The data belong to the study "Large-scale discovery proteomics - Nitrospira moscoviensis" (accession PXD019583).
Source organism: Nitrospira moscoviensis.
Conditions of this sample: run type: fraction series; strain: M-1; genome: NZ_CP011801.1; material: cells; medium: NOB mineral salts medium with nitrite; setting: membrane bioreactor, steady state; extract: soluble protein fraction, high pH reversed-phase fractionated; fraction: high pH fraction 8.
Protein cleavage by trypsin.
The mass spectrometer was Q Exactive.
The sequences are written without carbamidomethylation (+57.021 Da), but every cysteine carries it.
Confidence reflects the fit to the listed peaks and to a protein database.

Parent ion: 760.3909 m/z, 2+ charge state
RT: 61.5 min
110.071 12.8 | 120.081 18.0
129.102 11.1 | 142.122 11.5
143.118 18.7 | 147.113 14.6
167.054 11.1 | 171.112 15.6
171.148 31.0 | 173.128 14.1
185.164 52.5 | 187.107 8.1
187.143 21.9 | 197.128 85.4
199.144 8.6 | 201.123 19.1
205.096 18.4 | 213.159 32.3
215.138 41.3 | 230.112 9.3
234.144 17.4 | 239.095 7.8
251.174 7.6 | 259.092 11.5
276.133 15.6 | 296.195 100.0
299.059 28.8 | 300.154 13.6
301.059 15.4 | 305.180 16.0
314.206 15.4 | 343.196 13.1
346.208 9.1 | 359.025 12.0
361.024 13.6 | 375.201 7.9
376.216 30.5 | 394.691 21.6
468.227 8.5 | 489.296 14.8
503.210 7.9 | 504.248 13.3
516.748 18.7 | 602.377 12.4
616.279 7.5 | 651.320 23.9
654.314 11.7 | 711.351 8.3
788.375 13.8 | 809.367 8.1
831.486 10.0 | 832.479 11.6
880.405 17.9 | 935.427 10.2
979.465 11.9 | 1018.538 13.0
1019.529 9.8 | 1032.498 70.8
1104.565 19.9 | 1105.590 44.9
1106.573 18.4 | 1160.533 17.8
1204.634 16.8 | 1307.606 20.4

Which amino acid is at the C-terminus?
Arginine, R.

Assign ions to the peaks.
[(504.248, "y(4)"), (651.320, "y(5)"), (788.375, "y(6)"), (394.691, "y(6) 2+"), (935.427, "y(7)"), (468.227, "y(7) 2+"), (1032.498, "y(8)"), (516.748, "y(8) 2+"), (1307.606, "y(11)"), (654.314, "y(11) 2+"), (213.159, "b(2)"), (185.164, "a(2)"), (276.133, "internal FGA"), (110.071, "immonium H"), (120.081, "immonium F")]

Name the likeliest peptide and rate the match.
- VIFGAPFHFNQSR - 99%
Likely co-fragmented peptide: LTVVSADTQLLAASK/2 at m/z 758.93, with y(1) 147.113, b(2) 215.138, y(2) 234.144, y(3) 305.180, b(3) 314.206, y(4) 376.216, y(8) 831.486